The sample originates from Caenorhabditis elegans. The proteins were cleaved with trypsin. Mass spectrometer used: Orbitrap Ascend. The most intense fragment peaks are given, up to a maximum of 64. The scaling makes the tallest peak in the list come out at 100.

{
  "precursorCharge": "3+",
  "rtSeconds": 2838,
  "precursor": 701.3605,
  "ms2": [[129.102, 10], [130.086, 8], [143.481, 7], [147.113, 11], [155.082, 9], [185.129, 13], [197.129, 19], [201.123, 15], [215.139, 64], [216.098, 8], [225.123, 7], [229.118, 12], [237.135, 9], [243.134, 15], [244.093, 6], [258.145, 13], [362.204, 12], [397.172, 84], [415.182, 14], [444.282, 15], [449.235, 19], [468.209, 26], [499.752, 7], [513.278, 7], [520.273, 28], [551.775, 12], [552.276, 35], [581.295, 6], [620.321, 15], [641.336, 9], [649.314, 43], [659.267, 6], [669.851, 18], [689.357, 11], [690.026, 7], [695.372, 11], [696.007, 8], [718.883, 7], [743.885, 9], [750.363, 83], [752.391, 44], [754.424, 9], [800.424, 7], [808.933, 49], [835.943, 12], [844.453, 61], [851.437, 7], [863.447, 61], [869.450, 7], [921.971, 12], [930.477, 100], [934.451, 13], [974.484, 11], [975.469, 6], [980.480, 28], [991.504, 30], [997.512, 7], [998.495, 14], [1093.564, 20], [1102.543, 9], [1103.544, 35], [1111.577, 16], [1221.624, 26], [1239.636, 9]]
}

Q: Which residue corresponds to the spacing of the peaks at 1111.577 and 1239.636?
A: Spacing 128.059 -> glutamine (Q), residue mass 128.059.

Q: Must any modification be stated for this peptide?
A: Yes. Mods: carbamidomethylation on D3.

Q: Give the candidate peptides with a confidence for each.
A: ELD(cam)ALNRELQLTEASSQK
Match confidence: good, 90%
Runners-up: none

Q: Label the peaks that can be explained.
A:
147.113 → y1
362.204 → y3
449.235 → y4
225.123 → y4²⁺
520.273 → y5
649.314 → y6
750.363 → y7
863.447 → y8
991.504 → y9
695.372 → y12²⁺
752.391 → y13²⁺
808.933 → y14²⁺
844.453 → y15²⁺
930.477 → y16²⁺
243.134 → b2
415.182 → b3
869.450 → b7
998.495 → b8
499.752 → b8²⁺
1111.577 → b9
1239.636 → b10
620.321 → b10²⁺
129.102 → y1-H2O
130.086 → y1-NH3
258.145 → y2-NH3
974.484 → y9-NH3
743.885 → y13-NH3²⁺
800.424 → y14-NH3²⁺
835.943 → y15-NH3²⁺
921.971 → y16-NH3²⁺
397.172 → b3-H2O
468.209 → b4-H2O
581.295 → b5-H2O
851.437 → b7-H2O
980.480 → b8-H2O
1093.564 → b9-H2O
1221.624 → b10-H2O
215.139 → a2
185.129 → int(AL)
216.098 → int(SQ)
244.093 → int(D(cam)A)
513.278 → int(LNRE)